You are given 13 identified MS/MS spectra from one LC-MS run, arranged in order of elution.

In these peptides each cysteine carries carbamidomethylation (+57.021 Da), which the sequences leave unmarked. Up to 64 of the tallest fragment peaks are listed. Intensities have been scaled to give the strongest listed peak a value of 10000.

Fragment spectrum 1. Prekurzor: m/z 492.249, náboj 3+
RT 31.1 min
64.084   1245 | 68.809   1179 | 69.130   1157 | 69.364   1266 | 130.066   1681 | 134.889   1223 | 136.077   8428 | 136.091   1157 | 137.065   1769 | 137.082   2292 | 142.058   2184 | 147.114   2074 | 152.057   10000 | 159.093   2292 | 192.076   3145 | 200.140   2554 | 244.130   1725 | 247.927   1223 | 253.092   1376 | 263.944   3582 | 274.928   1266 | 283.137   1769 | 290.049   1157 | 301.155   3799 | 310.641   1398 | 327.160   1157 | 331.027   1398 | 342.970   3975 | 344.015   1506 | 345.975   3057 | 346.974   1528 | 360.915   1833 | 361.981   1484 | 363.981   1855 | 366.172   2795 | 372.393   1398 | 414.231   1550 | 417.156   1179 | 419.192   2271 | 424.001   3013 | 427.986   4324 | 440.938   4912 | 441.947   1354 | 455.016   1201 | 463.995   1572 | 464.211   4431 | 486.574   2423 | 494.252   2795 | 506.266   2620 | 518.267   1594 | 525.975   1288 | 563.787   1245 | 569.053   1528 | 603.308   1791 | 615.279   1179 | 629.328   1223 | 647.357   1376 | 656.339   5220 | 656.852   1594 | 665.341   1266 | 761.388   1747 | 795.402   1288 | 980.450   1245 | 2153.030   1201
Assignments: 147.11: y1+ +K; 518.27: y4+ +NWA; 761.39: y6+ +DK; 506.27: y8++ +IH; 563.79: y9++ +D; 656.34: y11++ +GK; 464.21: b4+; 200.14: y2-H2O+; 629.33: y5-NH3+; 486.57: parent-NH3+++; 366.17: int(DIH); 414.23: int(GKDI); 136.08: imm(Y); 159.09: imm(W); 137.08: imm(Y) M+1
Interpretation: YGKDIHDKNWAK
P(correct): 99%

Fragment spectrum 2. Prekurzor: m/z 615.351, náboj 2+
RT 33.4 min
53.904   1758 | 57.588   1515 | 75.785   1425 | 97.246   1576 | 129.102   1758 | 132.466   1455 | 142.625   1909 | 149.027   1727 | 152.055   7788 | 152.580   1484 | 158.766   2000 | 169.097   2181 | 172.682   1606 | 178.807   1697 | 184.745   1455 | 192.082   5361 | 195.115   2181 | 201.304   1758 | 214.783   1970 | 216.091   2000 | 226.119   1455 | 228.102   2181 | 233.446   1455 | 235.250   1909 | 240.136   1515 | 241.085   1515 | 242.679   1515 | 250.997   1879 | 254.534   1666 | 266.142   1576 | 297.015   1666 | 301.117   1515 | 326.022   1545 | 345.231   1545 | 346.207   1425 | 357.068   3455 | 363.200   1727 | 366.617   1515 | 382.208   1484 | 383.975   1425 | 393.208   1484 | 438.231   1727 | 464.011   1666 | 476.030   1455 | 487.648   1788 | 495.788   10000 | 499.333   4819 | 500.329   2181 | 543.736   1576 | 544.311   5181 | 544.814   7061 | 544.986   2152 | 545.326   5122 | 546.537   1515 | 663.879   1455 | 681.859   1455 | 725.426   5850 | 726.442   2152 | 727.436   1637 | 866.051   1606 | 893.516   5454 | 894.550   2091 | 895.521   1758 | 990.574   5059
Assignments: 499.33: y4+; 725.43: y6+ +PE; 893.52: y8+ +PA; 990.57: y9+ +P; 495.79: y9++; 544.31: y10++ +P; 240.14: b3+ +AAP; 363.20: int(APPP)
Interpretation: AAPPPAPEPVKR
P(correct): 90%

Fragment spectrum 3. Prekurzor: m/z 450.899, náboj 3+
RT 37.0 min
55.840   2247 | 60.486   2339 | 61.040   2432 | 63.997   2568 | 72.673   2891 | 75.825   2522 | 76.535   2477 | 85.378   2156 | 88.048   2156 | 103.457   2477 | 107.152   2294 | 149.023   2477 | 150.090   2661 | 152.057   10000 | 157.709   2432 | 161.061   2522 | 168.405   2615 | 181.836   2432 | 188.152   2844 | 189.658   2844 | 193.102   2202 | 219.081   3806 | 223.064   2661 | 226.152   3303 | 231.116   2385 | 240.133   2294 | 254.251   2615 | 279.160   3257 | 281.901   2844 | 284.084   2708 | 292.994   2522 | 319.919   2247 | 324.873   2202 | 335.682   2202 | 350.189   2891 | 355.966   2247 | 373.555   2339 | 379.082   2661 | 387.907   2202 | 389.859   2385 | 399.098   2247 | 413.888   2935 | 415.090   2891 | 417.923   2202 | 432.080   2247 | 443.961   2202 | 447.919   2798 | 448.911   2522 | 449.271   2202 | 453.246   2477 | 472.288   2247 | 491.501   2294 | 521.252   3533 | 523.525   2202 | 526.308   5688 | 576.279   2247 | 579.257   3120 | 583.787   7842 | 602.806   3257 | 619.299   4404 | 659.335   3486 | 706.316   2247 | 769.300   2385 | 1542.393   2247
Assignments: 583.79: y11++; 619.30: y12++ +A; 335.68: b7++
Interpretation: IAGGQDKQGFAMK
P(correct): 90%

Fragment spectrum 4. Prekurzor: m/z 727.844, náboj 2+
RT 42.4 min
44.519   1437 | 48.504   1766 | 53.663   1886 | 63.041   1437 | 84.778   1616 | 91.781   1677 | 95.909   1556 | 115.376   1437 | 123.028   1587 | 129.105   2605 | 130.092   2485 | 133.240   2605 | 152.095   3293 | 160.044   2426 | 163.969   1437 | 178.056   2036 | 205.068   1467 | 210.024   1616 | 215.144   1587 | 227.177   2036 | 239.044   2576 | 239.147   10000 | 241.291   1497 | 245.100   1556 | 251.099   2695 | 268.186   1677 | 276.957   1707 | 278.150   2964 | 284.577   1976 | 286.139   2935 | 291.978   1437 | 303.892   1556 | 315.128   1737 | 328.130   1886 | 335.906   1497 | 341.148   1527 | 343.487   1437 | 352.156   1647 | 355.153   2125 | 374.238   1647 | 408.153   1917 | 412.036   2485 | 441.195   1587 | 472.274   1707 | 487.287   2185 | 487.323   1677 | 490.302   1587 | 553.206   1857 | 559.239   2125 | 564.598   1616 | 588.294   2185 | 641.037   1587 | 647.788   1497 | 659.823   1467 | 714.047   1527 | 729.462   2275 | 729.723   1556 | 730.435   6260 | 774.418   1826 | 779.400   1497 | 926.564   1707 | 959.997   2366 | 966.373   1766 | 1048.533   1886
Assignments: 278.15: y2+ +MK; 490.30: y4+ +VI; 1048.53: y9+; 251.10: a2+
Interpretation: DYQDEKADVIMK
P(correct): 90%

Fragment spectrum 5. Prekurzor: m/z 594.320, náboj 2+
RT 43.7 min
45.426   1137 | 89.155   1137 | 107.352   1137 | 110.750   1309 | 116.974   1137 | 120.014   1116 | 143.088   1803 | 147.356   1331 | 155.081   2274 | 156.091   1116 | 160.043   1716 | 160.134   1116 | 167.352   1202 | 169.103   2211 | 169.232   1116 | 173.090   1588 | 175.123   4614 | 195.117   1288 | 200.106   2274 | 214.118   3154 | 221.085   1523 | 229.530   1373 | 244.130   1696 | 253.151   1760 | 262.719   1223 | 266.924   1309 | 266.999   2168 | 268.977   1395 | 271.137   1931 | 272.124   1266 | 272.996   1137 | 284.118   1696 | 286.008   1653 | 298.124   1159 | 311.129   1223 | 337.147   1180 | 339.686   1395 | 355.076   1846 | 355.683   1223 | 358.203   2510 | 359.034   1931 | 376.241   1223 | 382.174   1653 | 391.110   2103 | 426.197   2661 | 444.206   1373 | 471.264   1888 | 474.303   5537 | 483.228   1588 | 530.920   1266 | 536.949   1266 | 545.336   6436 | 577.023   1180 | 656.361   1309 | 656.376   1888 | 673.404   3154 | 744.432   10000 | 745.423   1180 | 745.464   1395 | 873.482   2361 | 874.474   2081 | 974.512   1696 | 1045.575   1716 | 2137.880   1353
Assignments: 474.30: y4+; 545.34: y5+ +A; 673.40: y6+ +Q; 744.43: y7+ +A; 873.48: y8+ +E; 974.51: y9+ +T; 1045.58: y10+ +A; 214.12: b3+ +AAA; 444.21: b5+ +TE; 358.20: y3-NH3+; 656.38: y6-NH3+; 426.20: b5-H2O+; 244.13: int(AAT); 271.14: int(AQA)
Interpretation: AAATEAQAVLSR
P(correct): 99%

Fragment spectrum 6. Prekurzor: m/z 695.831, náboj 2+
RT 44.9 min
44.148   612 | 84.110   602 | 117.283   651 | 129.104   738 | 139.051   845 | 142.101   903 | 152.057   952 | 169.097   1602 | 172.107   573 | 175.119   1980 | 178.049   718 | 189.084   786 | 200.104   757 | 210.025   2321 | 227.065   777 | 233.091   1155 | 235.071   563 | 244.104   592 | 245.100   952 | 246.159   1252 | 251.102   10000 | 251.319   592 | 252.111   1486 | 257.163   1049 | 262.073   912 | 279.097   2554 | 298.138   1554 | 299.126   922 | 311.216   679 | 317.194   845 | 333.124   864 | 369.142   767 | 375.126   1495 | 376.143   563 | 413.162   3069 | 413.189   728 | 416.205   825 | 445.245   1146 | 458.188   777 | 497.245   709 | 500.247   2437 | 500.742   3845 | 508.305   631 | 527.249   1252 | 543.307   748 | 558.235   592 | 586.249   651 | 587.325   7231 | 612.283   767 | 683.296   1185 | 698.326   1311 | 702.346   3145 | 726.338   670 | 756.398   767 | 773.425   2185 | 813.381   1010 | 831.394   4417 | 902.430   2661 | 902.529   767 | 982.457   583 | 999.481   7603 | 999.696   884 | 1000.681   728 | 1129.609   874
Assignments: 175.12: y1+ +R; 246.16: y2+ +A; 317.19: y3+ +A; 445.25: y4+ +Q; 587.33: y6+ +AA; 702.35: y7+ +D; 831.39: y8+ +E; 416.21: y8++; 902.43: y9+ +A; 999.48: y10+ +P; 500.25: y10++; 279.10: b2+ +DY; 813.38: y8-H2O+; 982.46: y10-NH3+; 251.10: a2+; 169.10: int(PA); 172.11: int(AQ-CO); 200.10: int(AQ); 298.14: int(PAE)
Interpretation: DYIPAEDAAQAAR
P(correct): 99%

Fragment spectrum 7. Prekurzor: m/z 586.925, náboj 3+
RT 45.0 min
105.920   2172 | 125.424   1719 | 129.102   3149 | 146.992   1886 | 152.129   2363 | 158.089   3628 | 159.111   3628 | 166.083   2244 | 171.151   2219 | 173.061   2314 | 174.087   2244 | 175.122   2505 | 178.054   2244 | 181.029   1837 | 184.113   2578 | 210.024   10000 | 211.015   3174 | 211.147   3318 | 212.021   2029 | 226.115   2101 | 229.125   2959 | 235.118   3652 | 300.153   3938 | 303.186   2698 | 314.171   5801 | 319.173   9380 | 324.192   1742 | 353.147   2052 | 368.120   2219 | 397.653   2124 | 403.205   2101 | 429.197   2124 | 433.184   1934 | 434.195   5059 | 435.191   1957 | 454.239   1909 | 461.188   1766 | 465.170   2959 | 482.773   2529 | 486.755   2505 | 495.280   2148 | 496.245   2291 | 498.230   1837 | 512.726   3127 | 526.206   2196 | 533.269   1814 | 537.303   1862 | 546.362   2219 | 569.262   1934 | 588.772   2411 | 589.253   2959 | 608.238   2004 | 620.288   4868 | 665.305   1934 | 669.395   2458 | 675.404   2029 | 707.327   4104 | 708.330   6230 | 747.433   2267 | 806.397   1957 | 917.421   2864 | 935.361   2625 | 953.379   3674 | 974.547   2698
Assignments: 175.12: y1+ +R; 319.17: y3+ +GS; 434.20: y4+ +D; 533.27: y5+ +V; 620.29: y6+ +S; 707.33: y7+ +S; 806.40: y8+ +V; 953.38: b8+; 158.09: y1-NH3+; 935.36: b8-H2O+; 174.09: a2+; 368.12: int(HDD); 465.17: int(PHDD)
Interpretation: NSTPHDDWVSSVDGSR
P(correct): 90%

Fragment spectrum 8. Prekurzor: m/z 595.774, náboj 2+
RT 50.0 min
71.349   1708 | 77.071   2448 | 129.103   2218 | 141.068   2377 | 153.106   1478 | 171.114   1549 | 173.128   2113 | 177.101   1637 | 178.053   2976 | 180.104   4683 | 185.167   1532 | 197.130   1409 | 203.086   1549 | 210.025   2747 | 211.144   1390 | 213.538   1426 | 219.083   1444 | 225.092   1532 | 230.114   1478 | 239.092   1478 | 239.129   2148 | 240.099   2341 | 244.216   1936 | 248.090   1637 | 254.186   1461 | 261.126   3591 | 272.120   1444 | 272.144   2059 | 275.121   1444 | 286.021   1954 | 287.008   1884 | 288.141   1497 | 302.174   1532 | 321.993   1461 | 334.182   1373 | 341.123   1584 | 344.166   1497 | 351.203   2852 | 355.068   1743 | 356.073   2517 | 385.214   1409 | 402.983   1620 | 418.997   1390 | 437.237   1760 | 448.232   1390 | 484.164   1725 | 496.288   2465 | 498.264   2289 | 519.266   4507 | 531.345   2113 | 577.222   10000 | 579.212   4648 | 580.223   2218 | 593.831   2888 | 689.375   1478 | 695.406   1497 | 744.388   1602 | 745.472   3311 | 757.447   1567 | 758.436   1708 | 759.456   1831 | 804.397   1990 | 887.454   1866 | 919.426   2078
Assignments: 448.23: y4+; 519.27: y5+ +A; 689.38: y7+ +AV; 804.40: y8+ +D; 919.43: y9+ +D; 272.12: b3+ +(ac)-AGT; 484.16: b5-H2O+
Interpretation: (ac)-AGTDDAVAAMAR
P(correct): 90%

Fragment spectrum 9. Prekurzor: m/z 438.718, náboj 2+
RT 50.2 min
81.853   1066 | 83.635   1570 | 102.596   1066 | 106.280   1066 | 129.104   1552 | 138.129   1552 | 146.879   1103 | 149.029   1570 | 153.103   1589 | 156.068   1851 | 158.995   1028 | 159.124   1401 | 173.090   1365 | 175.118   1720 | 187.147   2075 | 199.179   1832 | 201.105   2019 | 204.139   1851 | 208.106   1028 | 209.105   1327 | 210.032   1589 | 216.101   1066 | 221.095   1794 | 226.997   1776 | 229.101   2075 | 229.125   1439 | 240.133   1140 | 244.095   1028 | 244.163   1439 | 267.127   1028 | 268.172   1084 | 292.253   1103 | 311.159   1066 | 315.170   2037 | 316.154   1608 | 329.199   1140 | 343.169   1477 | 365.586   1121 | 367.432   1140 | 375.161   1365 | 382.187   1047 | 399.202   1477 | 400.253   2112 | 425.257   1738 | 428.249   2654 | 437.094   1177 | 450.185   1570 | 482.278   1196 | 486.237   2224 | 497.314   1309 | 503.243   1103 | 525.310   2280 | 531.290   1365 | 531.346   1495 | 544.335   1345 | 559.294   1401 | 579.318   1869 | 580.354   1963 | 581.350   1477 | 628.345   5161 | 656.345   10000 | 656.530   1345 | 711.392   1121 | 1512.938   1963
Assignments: 221.10: y2+ +MA; 315.17: b3+ +KEG; 428.25: b4+ +L; 525.31: b5+ +P; 656.35: b6+ +M; 240.13: b2-H2O+; 400.25: a4+
Interpretation: KEGLPMMA
P(correct): 90%

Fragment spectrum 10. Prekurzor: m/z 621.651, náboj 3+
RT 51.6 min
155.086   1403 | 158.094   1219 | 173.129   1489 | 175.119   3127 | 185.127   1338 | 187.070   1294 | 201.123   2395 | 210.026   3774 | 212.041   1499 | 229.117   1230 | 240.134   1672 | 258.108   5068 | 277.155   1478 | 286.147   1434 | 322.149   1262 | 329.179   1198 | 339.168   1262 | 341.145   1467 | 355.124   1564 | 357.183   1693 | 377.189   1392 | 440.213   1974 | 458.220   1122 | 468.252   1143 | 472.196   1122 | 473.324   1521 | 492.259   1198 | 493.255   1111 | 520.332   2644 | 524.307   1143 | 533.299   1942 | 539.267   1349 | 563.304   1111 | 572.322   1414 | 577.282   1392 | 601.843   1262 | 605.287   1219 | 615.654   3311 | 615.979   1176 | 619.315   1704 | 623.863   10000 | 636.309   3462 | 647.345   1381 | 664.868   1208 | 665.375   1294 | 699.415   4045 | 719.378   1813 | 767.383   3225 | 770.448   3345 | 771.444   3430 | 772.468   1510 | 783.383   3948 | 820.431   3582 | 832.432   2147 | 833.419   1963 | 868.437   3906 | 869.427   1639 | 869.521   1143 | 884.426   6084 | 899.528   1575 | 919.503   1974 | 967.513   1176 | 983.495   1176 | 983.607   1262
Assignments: 175.12: y1+ +R; 473.32: y4+ +KGL; 699.42: y6+ +PE; 770.45: y7+ +A; 869.52: y8+ +V; 664.87: y12++; 832.43: y15++ +DGY; 158.09: y1-NH3+; 355.12: b4-NH3+; 615.65: parent-H2O+++; 615.98: parent-NH3+++; 665.38: y12++ M+1
Interpretation: QADGYQMSLVAPEKGLR
P(correct): 90%

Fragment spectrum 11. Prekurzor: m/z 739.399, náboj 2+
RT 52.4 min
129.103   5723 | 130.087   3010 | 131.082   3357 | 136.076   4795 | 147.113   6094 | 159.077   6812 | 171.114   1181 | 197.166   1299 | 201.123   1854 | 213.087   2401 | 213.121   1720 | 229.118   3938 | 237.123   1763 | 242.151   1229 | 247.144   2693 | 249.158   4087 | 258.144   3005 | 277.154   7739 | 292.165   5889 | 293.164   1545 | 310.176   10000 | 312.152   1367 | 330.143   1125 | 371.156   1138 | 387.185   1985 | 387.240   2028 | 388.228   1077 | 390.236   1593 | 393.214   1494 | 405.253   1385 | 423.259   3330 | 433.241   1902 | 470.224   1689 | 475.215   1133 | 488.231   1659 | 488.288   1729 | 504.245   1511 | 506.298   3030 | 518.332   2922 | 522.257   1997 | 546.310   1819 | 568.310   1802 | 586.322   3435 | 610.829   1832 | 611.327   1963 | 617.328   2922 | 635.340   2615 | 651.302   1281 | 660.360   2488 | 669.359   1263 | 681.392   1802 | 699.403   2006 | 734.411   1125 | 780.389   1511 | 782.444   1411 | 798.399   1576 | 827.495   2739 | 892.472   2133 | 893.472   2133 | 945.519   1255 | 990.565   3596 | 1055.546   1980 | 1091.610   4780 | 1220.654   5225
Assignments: 147.11: y1+ +K; 310.18: y2+ +Y; 423.26: y3+ +I; 586.32: y4+ +Y; 699.40: y5+ +L; 827.50: y6+ +K; 990.57: y7+ +Y; 1091.61: y8+ +T; 546.31: y8++; 1220.65: y9+ +E; 610.83: y9++; 660.36: y10++ +V; 159.08: b2+ +SA; 258.14: b3+ +V; 387.19: b4+ +E; 488.23: b5+ +T; 651.30: b6+ +Y; 892.47: b8+ +KL; 1055.55: b9+ +Y; 129.10: y1-H2O+; 130.09: y1-NH3+; 292.17: y2-H2O+; 568.31: y4-H2O+; 470.22: b5-H2O+; 131.08: a2+; 171.11: int(AV); 201.12: int(VE-CO); 229.12: int(VE); 249.16: int(LY-CO); 277.15: int(LY); 390.24: int(LYI); 393.21: int(TYK); 506.30: int(TYKL); 518.33: int(KLYI); 522.26: int(ETYK); 136.08: imm(Y); 611.33: y9++ M+1; 893.47: b8+ M+1
Interpretation: SAVETYKLYIYK
P(correct): 99%

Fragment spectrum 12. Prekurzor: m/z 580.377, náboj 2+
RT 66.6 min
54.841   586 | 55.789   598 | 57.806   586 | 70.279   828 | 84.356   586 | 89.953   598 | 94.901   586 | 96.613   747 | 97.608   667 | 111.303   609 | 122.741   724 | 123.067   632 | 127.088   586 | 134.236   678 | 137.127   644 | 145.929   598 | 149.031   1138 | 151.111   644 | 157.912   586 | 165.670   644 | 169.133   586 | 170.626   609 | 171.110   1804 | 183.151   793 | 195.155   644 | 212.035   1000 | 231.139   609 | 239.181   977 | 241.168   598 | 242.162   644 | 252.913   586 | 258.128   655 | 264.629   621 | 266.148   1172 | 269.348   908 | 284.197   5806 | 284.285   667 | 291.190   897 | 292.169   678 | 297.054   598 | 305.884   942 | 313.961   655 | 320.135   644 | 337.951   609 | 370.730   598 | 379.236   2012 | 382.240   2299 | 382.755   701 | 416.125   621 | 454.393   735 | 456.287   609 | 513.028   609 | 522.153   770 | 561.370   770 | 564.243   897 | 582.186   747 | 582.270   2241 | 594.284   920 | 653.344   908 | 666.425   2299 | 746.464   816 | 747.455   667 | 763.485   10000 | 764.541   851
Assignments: 666.43: y6+; 763.49: y7+ +P; 382.24: y7++; 171.11: b2+ +AV; 284.20: b3+ +L; 746.46: y7-NH3+; 266.15: int(PPA)
Interpretation: AVLLPPALPLR
P(correct): 90%

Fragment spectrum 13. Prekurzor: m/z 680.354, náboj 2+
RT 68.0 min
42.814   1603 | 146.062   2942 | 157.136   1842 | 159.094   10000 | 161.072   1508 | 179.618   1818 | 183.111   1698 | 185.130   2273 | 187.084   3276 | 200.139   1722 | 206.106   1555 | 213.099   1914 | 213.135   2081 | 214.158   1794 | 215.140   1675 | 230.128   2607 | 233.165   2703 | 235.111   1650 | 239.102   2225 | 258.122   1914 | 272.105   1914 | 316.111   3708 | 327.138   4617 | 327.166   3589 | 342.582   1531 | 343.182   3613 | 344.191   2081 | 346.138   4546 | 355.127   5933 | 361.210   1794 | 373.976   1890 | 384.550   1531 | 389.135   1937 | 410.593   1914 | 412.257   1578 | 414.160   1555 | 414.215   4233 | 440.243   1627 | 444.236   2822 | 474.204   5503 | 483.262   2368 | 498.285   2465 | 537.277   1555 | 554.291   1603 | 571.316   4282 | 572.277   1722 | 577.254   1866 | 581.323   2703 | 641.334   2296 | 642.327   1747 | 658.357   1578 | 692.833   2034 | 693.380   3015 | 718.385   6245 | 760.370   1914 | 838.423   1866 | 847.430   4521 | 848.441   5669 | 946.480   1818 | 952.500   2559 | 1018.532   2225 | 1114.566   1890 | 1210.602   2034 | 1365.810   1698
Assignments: 571.32: y5+; 718.39: y6+ +F; 847.43: y7+ +E; 343.18: b3+ +GVW; 414.22: b4+ +A; 642.33: b6+ +VE; 483.26: y4-NH3+; 554.29: y5-NH3+; 159.09: imm(W)
Interpretation: GVWAVEFAPLDR
P(correct): 90%

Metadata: Taxon: Chlamydomonas reinhardtii. Experimental condition: strain: CC-503 cw92 mt+; material: cells; extract: nuclear proteins; medium: TAP medium; time: 24 h. The peptides come from proteins digested with trypsin. Acquisition instrument: maXis.